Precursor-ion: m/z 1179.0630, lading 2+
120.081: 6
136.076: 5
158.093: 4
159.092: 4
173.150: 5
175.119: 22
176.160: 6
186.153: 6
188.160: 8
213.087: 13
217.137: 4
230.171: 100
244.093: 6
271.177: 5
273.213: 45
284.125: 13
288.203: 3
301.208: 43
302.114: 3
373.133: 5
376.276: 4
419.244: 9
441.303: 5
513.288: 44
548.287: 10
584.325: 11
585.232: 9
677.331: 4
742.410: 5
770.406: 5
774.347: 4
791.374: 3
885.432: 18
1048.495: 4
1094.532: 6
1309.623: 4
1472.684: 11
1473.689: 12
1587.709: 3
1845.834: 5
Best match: [TMT6plex]-APDAWDYSQGFVNEEMIR (99%)
Mods: a TMT 6/10/11-plex tag on the N-terminus
Mass error: +5.0 ppm
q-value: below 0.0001
Protein: NADH-cytochrome b5 reductase 3 (Cyb5r3, Q9DCN2)
Protein positions: 242-259
Protein's organism: Mus musculus
Order taken from the database: P2-D3, S8-Q9, G10-V12
Interpreted peaks: immonium F (120.081), immonium Y (136.076), y1-17 (158.093), immonium W (159.092), y1 (175.119), internal PD (213.087), whole tag (230.171), internal NE (244.093), y2-17 (271.177), a1 (273.213), internal PDA (284.125), y2 (288.203), b1 (301.208), internal WD (302.114), y3 (419.244), b3 (513.288), y4 (548.287), b4 (584.325), internal PDAWD (585.232), y5 (677.331), a5 (742.410), b5 (770.406), y6-17 (774.347), y6 (791.374), b6 (885.432), b7 (1048.495), y9 (1094.532), y11 (1309.623), y12 (1472.684), y12 iso1 (1473.689), y13 (1587.709)

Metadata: The analysed material came from Mus musculus. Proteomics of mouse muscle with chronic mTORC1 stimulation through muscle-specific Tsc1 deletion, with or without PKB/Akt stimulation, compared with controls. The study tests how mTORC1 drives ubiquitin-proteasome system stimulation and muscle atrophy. Sample details: material: skeletal muscle. The proteins were cleaved with trypsin. Spectra from Q Exactive HF.